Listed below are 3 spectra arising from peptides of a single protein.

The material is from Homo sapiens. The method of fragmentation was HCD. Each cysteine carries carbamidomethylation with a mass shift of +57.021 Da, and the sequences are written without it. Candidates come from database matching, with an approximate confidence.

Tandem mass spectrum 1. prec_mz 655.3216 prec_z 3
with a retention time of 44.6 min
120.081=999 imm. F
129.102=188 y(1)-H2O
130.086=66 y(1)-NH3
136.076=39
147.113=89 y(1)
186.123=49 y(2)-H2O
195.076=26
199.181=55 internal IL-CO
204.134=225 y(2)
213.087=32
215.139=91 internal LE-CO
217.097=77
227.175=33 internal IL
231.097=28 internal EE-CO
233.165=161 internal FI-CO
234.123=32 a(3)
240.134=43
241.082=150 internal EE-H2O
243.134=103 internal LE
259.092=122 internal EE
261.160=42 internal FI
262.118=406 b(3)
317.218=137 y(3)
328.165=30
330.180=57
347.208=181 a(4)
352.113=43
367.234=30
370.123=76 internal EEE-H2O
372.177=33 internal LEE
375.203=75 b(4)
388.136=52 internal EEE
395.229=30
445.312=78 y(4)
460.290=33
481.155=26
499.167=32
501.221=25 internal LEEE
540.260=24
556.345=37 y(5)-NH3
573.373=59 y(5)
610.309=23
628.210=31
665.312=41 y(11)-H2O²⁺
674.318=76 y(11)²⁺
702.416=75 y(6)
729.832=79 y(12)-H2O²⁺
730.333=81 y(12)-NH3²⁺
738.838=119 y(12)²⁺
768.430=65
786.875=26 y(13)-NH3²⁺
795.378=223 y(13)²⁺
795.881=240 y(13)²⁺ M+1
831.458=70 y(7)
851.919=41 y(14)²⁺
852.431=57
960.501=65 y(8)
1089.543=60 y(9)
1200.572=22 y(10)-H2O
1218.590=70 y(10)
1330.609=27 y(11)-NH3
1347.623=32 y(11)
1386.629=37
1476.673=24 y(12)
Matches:
1) GGFILEEEEEEEQKIGK [99%]

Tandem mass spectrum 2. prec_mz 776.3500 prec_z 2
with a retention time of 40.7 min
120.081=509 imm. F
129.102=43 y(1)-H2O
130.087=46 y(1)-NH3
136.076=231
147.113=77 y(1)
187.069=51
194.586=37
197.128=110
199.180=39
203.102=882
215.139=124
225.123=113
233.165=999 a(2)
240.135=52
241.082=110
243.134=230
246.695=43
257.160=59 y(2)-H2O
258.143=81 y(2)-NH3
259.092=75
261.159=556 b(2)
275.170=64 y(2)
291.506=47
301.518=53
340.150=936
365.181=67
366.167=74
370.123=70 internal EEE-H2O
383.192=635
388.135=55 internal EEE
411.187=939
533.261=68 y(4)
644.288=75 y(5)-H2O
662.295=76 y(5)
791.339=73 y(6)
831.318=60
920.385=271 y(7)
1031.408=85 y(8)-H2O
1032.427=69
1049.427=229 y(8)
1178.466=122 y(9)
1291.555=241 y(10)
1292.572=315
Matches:
1) FILEEEEEEEQK [90%]

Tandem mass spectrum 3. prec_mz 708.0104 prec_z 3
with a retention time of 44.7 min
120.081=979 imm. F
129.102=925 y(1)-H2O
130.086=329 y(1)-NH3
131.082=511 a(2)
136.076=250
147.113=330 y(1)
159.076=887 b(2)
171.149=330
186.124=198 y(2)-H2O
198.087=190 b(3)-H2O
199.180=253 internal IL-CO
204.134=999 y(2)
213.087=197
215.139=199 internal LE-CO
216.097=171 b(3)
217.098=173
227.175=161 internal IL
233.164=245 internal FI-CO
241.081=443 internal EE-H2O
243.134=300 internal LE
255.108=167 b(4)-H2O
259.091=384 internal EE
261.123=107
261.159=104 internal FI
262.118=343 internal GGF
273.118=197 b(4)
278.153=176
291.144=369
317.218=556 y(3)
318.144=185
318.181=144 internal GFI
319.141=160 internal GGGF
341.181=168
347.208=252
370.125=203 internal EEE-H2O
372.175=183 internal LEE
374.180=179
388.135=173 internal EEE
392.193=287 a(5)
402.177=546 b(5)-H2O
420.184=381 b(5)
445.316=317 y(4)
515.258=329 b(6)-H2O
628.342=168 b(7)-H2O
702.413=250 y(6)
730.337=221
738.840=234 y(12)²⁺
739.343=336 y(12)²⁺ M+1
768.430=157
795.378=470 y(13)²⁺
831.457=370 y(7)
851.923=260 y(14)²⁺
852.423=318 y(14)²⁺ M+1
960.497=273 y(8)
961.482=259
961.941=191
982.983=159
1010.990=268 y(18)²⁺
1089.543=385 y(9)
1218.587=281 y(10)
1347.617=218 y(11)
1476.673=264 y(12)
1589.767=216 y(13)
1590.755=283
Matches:
1) TGGGFILEEEEEEEQKIGK [99%]

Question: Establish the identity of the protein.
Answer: DNA repair protein complementing XP-A cells (XPA, P23025).

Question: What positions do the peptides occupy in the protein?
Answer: TGGGFILEEEEEEEQKIGK (71-89), GGFILEEEEEEEQKIGK (73-89), FILEEEEEEEQK (75-86).

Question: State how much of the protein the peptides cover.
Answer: Coverage = 19/273 residues = 7%.